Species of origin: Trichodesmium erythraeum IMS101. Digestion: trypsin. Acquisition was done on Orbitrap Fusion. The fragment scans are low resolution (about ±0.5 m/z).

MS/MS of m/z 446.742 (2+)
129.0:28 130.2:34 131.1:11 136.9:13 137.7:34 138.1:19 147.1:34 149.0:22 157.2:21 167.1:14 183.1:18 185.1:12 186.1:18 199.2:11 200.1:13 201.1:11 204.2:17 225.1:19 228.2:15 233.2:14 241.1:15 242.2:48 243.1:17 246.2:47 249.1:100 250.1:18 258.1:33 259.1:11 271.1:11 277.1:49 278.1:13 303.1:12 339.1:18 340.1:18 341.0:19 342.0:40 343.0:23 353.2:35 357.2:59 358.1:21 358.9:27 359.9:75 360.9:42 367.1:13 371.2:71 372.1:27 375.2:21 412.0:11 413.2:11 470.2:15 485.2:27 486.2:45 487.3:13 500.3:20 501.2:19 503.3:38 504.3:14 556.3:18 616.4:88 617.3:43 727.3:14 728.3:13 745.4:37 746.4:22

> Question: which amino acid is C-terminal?
Lysine, symbol K.

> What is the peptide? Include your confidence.
  FEIQEVK (99%)

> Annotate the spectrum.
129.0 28 ?
130.2 34 ?
131.1 11 ?
136.9 13 ?
137.7 34 ?
138.1 19 ?
147.1 34 y1
149.0 22 ?
157.2 21 ?
167.1 14 ?
183.1 18 ?
185.1 12 ?
186.1 18 ?
199.2 11 ?
200.1 13 ?
201.1 11 ?
204.2 17 ?
225.1 19 ?
228.2 15 y2-H2O
233.2 14 ?
241.1 15 ?
242.2 48 ?
243.1 17 ?
246.2 47 y2
249.1 100 a2
250.1 18 ?
258.1 33 ?
259.1 11 ?
271.1 11 ?
277.1 49 b2
278.1 13 ?
303.1 12 ?
339.1 18 ?
340.1 18 ?
341.0 19 ?
342.0 40 ?
343.0 23 ?
353.2 35 ?
357.2 59 ?
358.1 21 ?
358.9 27 ?
359.9 75 ?
360.9 42 ?
367.1 13 ?
371.2 71 ?
372.1 27 ?
375.2 21 y3
412.0 11 ?
413.2 11 ?
470.2 15 ?
485.2 27 ?
486.2 45 ?
487.3 13 ?
500.3 20 b4-H2O
501.2 19 ?
503.3 38 y4
504.3 14 y4 13C
556.3 18 ?
616.4 88 y5
617.3 43 y5 13C
727.3 14 ?
728.3 13 ?
745.4 37 y6
746.4 22 ?